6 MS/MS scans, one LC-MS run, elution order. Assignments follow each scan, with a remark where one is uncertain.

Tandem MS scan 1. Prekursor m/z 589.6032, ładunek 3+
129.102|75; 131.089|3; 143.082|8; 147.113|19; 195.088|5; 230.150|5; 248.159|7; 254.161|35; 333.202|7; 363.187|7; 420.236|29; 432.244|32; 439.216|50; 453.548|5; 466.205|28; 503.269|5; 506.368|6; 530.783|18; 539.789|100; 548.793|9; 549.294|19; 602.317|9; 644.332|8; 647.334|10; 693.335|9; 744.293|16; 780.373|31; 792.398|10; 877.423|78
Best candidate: STGHT[Phospho]PTKPSGSSVSEK (prob. 50%) or S[Phospho]TGHTPTKPSGSSVSEK (prob. 30%) or ST[Phospho]GHTPTKPSGSSVSEK (prob. 15%)
The peaks do not settle the modification site.
Assignments, assuming the first: 147.113 y1; 363.187 y3; 549.294 y5; 693.335 y7; 780.373 y8; 877.423 y9; 439.216 y9 2+; 503.269 y10 2+; 602.317 y12 2+; 129.102 y1-H2O; 466.205 b5-H3PO4; 792.398 b8-H3PO4; 195.088 internal GH; 230.150 internal TK

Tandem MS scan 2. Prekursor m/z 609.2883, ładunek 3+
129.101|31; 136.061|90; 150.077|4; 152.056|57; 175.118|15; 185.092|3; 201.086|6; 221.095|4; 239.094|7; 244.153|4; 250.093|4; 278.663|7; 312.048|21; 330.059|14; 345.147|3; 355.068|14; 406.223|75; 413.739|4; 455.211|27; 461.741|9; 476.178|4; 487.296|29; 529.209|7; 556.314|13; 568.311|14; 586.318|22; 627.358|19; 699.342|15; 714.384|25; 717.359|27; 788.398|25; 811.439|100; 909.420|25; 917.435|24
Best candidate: KIDAGTMAEPSAS[Phospho]PSKR (prob. 99%)
Molecular formula: C72H125N22O29PS | Calculated monoisotopic mass: 1824.8441 Da | Mass error: -0.6 ppm
Assignments: 175.118 y1; 487.296 y4; 244.153 y4 2+; 909.420 y8; 455.211 y8 2+; 586.318 b6; 717.359 b7; 788.398 b8; 917.435 b9; 556.314 y5-H3PO4; 278.663 y5-H3PO4 2+; 627.358 y6-H3PO4; 714.384 y7-H3PO4; 811.439 y8-H3PO4; 406.223 y8-H3PO4 2+; 568.311 b6-H2O; 699.342 b7-H2O; 185.092 internal PS; 201.086 internal AE

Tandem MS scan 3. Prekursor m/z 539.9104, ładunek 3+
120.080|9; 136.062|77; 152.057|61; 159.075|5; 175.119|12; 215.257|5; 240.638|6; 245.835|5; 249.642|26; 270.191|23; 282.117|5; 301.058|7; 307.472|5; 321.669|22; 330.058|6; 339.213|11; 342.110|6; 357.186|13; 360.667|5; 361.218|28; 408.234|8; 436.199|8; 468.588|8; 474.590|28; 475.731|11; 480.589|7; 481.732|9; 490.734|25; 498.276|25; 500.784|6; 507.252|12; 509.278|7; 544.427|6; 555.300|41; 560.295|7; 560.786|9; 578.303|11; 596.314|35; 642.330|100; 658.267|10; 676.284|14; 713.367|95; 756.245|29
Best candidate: RLS[Phospho]STS[Phospho]LASGHSVR (prob. 25%) or RLS[Phospho]S[Phospho]TSLASGHSVR (prob. 25%) or RLS[Phospho]ST[Phospho]SLASGHSVR (prob. 20%) or RLSS[Phospho]T[Phospho]SLASGHSVR (prob. 10%) or something unlisted (prob. 20%)
The peaks do not settle the modification site.
Assignments, assuming the first: 175.119 y1; 361.218 y3; 498.276 y4; 249.642 y4 2+; 555.300 y5; 642.330 y6; 321.669 y6 2+; 713.367 y7; 357.186 y7 2+; 270.191 b2; 240.638 y4-H2O 2+; 339.213 b3-H3PO4; 507.252 precursor-H3PO4 3+; 159.075 internal AS; 282.117 internal SGH

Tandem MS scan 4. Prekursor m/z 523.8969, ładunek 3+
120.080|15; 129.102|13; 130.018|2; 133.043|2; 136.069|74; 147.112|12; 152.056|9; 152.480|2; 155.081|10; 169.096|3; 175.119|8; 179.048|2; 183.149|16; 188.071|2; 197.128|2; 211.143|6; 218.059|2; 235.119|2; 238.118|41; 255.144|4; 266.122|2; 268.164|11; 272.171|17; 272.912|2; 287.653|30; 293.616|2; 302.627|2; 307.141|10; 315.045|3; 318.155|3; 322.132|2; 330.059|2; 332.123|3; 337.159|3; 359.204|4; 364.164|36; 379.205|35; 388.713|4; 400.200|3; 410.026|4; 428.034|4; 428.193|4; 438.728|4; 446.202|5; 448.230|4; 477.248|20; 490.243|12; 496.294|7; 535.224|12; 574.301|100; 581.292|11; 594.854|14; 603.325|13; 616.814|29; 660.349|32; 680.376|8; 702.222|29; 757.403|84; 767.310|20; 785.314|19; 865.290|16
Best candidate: AHQS[Phospho]ESYLPIGC[Carbamidomethyl]K (prob. 90%) or AHQSES[Phospho]YLPIGC[Carbamidomethyl]K (prob. 5%)
The peaks do not settle the modification site.
Molecular formula: C64H101N18O24PS | Calculated monoisotopic mass: 1568.6694 Da | Mass error: -0.4 ppm
Assignments, assuming the first: 147.112 y1; 307.141 y2; 364.164 y3; 477.248 y4; 574.301 y5; 287.653 y5 2+; 337.159 b3; 129.102 y1-H2O; 535.224 b5-H3PO4; 702.222 b6-H2O; 785.314 b7-H3PO4; 865.290 b7-H2O; 268.164 internal PIG; 428.193 internal PIGC[Carbamidomethyl]; 133.043 imm C(cam)

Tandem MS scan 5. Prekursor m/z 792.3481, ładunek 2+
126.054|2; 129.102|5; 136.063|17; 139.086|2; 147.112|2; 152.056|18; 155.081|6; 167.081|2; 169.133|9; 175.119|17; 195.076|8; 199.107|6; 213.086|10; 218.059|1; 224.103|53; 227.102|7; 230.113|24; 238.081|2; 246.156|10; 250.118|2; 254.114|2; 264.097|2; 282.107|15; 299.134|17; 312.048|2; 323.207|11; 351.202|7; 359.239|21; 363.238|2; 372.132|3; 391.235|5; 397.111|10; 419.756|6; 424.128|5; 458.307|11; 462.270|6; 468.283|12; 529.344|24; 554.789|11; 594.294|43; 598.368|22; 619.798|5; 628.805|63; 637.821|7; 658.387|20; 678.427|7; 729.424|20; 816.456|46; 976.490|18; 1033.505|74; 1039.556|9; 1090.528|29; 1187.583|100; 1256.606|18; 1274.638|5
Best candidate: TQS[Phospho]PGGC[Carbamidomethyl]SAEAVLAR (prob. 99%)
Molecular formula: C60H103N20O26PS | Calculated monoisotopic mass: 1582.6811 Da | Mass error: +0.4 ppm
Assignments: 175.119 y1; 246.156 y2; 359.239 y3; 458.307 y4; 529.344 y5; 658.387 y6; 729.424 y7; 816.456 y8; 976.490 y9; 1033.505 y10; 1090.528 y11; 1187.583 y12; 594.294 y12 2+; 230.113 b2; 397.111 b3; 1256.606 y13-H3PO4; 628.805 y13-H3PO4 2+; 213.086 b2-NH3; 299.134 b3-H3PO4; 155.081 internal PG; 218.059 internal GC[Carbamidomethyl]; 372.132 internal PGGC[Carbamidomethyl]

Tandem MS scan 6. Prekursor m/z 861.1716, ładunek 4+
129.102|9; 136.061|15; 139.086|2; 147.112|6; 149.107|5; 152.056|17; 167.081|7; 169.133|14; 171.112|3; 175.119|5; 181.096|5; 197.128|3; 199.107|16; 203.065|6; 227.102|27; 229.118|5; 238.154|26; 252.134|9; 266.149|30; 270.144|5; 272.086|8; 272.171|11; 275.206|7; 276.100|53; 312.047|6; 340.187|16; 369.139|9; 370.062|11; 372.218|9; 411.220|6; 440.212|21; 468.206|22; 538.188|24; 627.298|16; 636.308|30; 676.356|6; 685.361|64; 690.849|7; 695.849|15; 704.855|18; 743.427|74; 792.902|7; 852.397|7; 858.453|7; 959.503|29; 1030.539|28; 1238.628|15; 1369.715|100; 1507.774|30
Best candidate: SDS[Phospho]PVPTAPTSGGPKPSTASAVPELATDPELEKK (prob. 85%) or something unlisted (prob. 15%)
Molecular formula: C145H238N37O57P | Calculated monoisotopic mass: 3440.6600 Da | Mass error: -0.8 ppm
Assignments: 147.112 y1; 275.206 y2; 743.427 y6; 372.218 y6 2+; 858.453 y7; 959.503 y8; 1030.539 y9; 1369.715 y12; 685.361 y12 2+; 203.065 b2; 370.062 b3; 129.102 y1-H2O; 676.356 y12-H2O 2+; 272.086 b3-H3PO4; 369.139 b4-H3PO4; 468.206 b5-H3PO4; 169.133 internal PV-CO; 171.112 internal AV; 181.096 internal PT-H2O; 197.128 internal PV; 199.107 internal PT; 227.102 internal PE; 252.134 internal PTA-H2O; 270.144 internal PTA; 340.187 internal PEL; 411.220 internal PELA; 627.298 internal PELATD

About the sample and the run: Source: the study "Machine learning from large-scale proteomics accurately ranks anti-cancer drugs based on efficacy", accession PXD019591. Organism(s): Homo sapiens. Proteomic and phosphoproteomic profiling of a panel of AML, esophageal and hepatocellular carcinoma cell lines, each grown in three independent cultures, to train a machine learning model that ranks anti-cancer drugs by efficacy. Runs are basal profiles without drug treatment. The digestion used trypsin. The instrument used was Q Exactive Plus.